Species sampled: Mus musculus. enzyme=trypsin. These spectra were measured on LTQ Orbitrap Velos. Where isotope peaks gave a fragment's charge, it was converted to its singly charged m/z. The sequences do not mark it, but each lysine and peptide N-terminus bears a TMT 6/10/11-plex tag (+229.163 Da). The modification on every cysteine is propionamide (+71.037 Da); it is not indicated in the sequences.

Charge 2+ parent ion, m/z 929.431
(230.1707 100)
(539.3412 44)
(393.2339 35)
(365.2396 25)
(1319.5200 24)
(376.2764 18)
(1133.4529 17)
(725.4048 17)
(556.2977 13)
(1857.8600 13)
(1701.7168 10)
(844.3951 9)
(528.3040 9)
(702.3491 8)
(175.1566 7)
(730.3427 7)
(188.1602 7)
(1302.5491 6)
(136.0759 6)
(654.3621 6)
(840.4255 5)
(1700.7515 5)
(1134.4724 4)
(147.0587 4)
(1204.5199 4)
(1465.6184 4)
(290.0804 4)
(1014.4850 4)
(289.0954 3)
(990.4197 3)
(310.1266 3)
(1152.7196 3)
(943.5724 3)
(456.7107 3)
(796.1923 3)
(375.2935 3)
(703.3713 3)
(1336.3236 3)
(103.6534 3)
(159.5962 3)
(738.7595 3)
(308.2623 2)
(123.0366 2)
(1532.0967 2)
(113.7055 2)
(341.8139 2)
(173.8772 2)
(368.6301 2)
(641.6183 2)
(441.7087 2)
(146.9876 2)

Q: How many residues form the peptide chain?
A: Residues: 10.

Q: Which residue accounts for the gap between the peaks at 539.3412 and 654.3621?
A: The separation is 115.0209, consistent with aspartate (D) at residue mass 115.0269.

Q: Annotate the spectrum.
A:
376.2764 y1
539.3412 y2
654.3621 y3
725.4048 y4
840.4255 y5
1014.4850 y6
1302.5491 y8
1465.6184 y9
393.2339 b1
556.2977 b2
730.3427 b3
844.3951 b4
1133.4529 b6
1204.5199 b7
1319.5200 b8
365.2396 a1
528.3040 a2
702.3491 a3
1857.8600 parent
289.0954 internal CN
290.0804 internal CD
136.0759 immonium Y
230.1707 cleaved tag

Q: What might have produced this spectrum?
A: YYCNCDADYK
Confidence in the match: high
Could also be: -

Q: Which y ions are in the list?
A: y1, y2, y3, y4, y5, y6, y8 and y9.

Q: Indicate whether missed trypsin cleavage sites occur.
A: None present.

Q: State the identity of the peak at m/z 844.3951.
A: The annotation at m/z 844.3951 is b4, which stands for the first 4 residues (YYCN), charge 1+.